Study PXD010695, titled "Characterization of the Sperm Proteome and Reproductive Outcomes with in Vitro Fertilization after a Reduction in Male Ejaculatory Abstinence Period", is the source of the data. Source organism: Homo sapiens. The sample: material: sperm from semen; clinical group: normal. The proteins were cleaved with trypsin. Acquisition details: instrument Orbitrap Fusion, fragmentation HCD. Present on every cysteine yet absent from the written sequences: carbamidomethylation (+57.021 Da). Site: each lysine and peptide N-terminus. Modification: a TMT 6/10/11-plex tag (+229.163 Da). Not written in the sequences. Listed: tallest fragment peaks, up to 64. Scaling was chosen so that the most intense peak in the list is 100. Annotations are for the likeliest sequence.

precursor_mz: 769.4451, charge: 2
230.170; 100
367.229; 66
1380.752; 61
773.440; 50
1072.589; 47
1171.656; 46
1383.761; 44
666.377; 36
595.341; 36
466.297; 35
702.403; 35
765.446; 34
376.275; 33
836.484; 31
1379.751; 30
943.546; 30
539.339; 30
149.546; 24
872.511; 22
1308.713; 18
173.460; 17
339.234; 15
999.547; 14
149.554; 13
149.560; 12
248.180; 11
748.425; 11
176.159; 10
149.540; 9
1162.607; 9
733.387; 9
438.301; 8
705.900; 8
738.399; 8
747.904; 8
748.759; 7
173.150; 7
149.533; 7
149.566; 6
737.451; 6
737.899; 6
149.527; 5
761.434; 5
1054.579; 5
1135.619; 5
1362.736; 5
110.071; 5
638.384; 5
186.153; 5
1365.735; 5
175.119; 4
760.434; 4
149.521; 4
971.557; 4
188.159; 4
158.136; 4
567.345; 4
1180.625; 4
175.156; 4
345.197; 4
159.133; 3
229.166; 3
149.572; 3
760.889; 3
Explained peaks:
mz,ion
376.275,y1 +K
539.339,y2 +Y
702.403,y3 +Y
773.440,y4 +A
872.511,y5 +V
943.546,y6 +A
1072.589,y7 +E
1171.656,y8 +V
367.229,b1 +H
466.297,b2 +V
595.341,b3 +E
666.377,b4 +A
765.446,b5 +V
836.484,b6 +A
999.547,b7 +Y
1162.607,b8 +Y
1054.579,y7-H2O
339.234,a1
438.301,a2
567.345,a3
638.384,a4
737.451,a5
971.557,a7
760.434,parent-H2O++
110.071,imm(H)
230.170,whole tag
Match: HVEAVAYYK, 99%
Mods: only the fixed ones; Calculated mass: 1536.8706 Da; Precursor mass error: +3.3 ppm; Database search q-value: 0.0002; Species: Homo sapiens; Precursor neutral mass: 1536.876 Da; Residues whose order the peaks leave open: none